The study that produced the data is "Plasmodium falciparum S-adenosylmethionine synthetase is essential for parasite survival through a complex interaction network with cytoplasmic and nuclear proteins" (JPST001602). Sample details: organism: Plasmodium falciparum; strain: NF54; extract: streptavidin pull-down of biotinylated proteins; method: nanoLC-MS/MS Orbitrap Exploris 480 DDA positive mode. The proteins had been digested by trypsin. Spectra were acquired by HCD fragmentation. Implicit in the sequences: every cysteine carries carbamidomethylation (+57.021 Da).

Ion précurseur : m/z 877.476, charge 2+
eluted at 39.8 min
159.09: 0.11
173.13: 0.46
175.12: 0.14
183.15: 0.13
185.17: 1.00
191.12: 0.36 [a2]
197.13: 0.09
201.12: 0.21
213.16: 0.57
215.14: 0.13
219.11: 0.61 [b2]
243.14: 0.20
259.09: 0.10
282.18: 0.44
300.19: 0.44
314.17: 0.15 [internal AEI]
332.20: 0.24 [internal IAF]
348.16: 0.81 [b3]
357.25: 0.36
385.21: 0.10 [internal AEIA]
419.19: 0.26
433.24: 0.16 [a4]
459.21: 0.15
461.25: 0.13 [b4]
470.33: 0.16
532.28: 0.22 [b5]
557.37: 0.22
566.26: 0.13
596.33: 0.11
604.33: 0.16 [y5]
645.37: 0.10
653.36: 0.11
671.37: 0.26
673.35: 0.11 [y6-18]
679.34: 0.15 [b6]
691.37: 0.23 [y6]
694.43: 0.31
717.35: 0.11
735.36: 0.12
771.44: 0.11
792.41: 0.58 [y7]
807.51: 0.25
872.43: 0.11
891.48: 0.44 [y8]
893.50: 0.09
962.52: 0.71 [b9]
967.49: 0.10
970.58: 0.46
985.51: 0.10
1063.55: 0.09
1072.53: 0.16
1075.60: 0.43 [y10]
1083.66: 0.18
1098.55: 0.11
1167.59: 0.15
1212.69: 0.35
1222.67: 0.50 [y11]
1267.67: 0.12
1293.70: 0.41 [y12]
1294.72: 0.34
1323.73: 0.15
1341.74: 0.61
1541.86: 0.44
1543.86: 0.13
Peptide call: FAEIAFLAVTSTEQVK (very high, 99%)
Mods: none; Formula: C81H128N18O25; Calculated monoisotopic mass: 1752.9298 Da; Backbone bonds with an ion: 9 of 15; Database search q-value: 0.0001; Neutral mass: 1752.937 Da; Residues the ladder does not order: F1-A2, L7-A8, T12-K16
Another precursor seems to contribute: IVSIEEIYLHSLPIK, 2+, precursor 877.51. Ions: b2 213.16, b3 300.19, y3 357.25, y4 470.33, y5 557.37, y6 694.43, y7 807.51, y8 970.58, y9 1083.66, y10 1212.69, y11 1341.74, y13 1541.86